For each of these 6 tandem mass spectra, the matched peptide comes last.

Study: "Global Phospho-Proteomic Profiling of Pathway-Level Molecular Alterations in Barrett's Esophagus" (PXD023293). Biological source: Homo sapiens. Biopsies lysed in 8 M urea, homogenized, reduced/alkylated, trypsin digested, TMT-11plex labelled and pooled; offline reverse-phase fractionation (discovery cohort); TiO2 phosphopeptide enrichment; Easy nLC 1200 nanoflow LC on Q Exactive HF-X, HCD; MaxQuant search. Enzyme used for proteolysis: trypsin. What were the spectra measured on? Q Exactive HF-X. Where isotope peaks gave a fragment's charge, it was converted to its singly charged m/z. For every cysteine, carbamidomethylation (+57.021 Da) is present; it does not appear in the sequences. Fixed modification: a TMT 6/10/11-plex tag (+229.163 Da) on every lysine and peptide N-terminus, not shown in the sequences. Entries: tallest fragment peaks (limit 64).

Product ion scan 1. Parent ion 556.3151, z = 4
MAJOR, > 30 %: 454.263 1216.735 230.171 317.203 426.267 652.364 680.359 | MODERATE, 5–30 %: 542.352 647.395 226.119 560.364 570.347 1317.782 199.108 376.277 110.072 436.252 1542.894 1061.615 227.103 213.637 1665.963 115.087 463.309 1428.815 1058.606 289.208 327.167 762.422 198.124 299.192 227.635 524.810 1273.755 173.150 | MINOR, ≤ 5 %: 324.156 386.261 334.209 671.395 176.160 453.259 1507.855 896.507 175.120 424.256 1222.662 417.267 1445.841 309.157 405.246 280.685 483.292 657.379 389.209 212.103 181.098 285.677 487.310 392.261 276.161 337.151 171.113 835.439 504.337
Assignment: SHPEPQTPKDSPSK
Reliability: 0.99
Could also be: none close
Modifications: only the fixed ones; Mass error: +0.1 ppm; Share of listed intensity explained: 83%; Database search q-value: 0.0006; Measured neutral mass: 2221.231 Da
Matched peaks: {"Imm-H": 110.072, "int(TP-CO)": 171.113, "int(TP-H2O)": 181.098, "int(PQ-CO)": 198.124, "int(TP)": 199.108, "int(PQ)": 226.119, "int(PE)": 227.103, "b2++": 227.635, "tag ion": 230.171, "b3++": 276.161, "y3++": 280.685, "a1": 289.208, "int(PQT-H2O)": 309.157, "b1": 317.203, "int(PEP)": 324.156, "int(PQT)": 327.167, "y1": 376.277, "b5++": 389.209, "a2": 426.267, "b2-H2O": 436.252, "b2": 454.263, "y2": 463.309, "y3-H2O": 542.352, "y3": 560.364, "int(PKD)": 570.347, "y4": 647.395, "a4": 652.364, "int(PKDS)": 657.379, "int(TPKD)": 671.395, "b4": 680.359, "y5": 762.422, "int(PQTPKD)": 896.507, "y7": 1216.735, "y8": 1317.782, "y9-NH3": 1428.815, "y9": 1445.841, "y10": 1542.894}

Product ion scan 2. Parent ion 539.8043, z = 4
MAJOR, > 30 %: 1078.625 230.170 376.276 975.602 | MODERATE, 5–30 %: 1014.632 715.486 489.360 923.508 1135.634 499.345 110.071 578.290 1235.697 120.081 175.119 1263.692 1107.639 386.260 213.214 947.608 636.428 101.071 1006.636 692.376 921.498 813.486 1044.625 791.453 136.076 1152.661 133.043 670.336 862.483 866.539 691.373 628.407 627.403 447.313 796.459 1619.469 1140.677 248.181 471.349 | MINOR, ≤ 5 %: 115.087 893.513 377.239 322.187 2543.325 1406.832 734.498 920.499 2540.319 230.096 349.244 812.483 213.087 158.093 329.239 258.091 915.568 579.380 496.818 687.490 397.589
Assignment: AGKPYCQPCFLK
Reliability: 0.99
Could also be: none close
Modifications: only the fixed ones; Mass error: -0.5 ppm; Share of listed intensity explained: 42%; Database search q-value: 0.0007; Measured neutral mass: 2155.188 Da
Matched peaks: {"Imm-Q": 101.071, "Imm-F": 120.081, "Imm-C(cam)": 133.043, "Imm-Y": 136.076, "tag ion": 230.170, "b3-H2O++": 349.244, "y1": 376.276, "y2-H2O": 471.349, "y2": 489.360, "y3": 636.428, "a3": 687.490, "b3": 715.486, "y4": 796.459, "y5": 893.513, "a5": 947.608, "b5": 975.602, "a6": 1107.639, "b6": 1135.634, "a7": 1235.697, "b7": 1263.692}

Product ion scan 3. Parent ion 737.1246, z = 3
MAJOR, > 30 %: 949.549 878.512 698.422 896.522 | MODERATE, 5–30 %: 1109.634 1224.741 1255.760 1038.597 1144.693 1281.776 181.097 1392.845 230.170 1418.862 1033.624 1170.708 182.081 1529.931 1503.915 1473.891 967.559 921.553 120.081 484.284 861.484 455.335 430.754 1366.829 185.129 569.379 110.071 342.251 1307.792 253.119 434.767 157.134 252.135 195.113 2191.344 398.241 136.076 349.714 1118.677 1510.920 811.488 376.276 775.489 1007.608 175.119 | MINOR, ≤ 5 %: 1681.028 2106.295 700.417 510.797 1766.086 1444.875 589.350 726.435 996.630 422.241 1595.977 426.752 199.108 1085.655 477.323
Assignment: KYVFLDPLAGAVTK
Reliability: 0.90
Could also be: none close
Modifications: only the fixed ones; Mass error: +1.3 ppm; Share of listed intensity explained: 9%; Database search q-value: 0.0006; Measured neutral mass: 2208.352 Da
Matched peaks: {"Imm-F": 120.081, "Imm-Y": 136.076, "tag ion": 230.170, "y1": 376.276, "y2": 477.323, "y6": 775.489, "b4": 996.630, "b6": 1224.741}

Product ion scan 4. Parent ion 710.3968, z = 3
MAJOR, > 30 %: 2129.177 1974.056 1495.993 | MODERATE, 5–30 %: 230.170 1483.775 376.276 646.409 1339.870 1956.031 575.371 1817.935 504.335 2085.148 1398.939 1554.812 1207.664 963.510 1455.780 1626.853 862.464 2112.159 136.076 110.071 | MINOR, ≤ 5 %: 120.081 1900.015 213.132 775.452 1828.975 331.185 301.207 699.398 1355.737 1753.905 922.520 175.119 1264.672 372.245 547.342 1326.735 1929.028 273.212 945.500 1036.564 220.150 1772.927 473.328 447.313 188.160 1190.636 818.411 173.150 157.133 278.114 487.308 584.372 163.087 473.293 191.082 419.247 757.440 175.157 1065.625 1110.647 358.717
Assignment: AATSRYTLNFEAAQK
Reliability: 0.99
Could also be: none close
Modifications: only the fixed ones; Mass error: +0.2 ppm; Share of listed intensity explained: 56%; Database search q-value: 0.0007; Measured neutral mass: 2128.169 Da
Matched peaks: {"Imm-F": 120.081, "Imm-Y": 136.076, "tag ion": 230.170, "a1": 273.212, "b1": 301.207, "b5++": 358.717, "b2": 372.245, "y1": 376.276, "b3": 473.293, "y2-NH3": 487.308, "y2": 504.335, "y3": 575.371, "y4": 646.409, "b5-NH3": 699.398, "y5-H2O": 757.440, "y5": 775.452, "b6-NH3": 862.464, "y6": 922.520, "b7-NH3": 963.510, "y7": 1036.564, "b9-NH3": 1190.636, "b9": 1207.664, "a11": 1455.780, "b11": 1483.775, "b12": 1554.812, "b14": 1753.905, "y14": 1828.975, "p": 2129.177}

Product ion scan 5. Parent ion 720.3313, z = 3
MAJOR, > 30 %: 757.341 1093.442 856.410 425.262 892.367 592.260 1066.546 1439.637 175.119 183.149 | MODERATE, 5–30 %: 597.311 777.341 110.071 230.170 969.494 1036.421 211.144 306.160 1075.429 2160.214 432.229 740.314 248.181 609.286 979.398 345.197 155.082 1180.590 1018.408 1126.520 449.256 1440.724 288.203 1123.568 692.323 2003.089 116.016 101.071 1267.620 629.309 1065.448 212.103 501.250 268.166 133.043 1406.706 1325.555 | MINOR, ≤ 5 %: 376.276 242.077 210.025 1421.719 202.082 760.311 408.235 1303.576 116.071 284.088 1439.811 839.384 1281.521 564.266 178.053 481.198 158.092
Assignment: DSCQGDSGGPLVCGDHLR
Reliability: 0.99
Could also be: none close
Modifications: only the fixed ones; Mass error: -0.6 ppm; Share of listed intensity explained: 79%; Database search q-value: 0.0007; Measured neutral mass: 2157.972 Da
Matched peaks: {"Imm-Q": 101.071, "Imm-H": 110.071, "Imm-C(cam)": 133.043, "int(GP)": 155.082, "y1-NH3": 158.092, "y1": 175.119, "int(PL-CO)": 183.149, "int(SGG)": 202.082, "int(PL)": 211.144, "int(GGP)": 212.103, "tag ion": 230.170, "int(GPL)": 268.166, "y2": 288.203, "b1": 345.197, "y3-NH3": 408.235, "y3": 425.262, "b2": 432.229, "a3": 564.266, "b3": 592.260, "y5": 597.311, "y6-NH3": 740.314, "y6": 757.341, "b5-NH3": 760.311, "b5": 777.341, "y7-NH3": 839.384, "y7": 856.410, "b6": 892.367, "y8": 969.494, "b7": 979.398, "b8-H2O": 1018.408, "b8": 1036.421, "a9": 1065.448, "y9": 1066.546, "b9-H2O": 1075.429, "b9": 1093.442, "y10": 1123.568, "y11": 1180.590, "y12": 1267.620, "b11": 1303.576}

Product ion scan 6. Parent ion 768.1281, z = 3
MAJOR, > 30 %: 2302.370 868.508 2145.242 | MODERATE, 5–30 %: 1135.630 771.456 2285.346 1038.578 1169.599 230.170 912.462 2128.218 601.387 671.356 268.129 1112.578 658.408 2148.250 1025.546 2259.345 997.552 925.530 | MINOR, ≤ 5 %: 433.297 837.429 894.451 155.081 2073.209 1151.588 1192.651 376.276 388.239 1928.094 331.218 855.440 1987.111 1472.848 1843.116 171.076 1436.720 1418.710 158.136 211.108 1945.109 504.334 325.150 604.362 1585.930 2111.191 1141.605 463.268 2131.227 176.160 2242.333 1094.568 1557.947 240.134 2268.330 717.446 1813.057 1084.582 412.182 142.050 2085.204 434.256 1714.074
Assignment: TEEREQIKLLNNK
Reliability: 0.90
Could also be: none close
Modifications: only the fixed ones; Mass error: -0.0 ppm; Share of listed intensity explained: 28%; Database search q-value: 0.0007; Measured neutral mass: 2301.362 Da
Matched peaks: {"tag ion": 230.170, "b1": 331.218, "y1": 376.276, "y3": 604.362, "y4": 717.446, "b8": 1472.848, "b9": 1585.930, "y10": 1714.074, "b11": 1813.057, "y11": 1843.116, "p": 2302.370}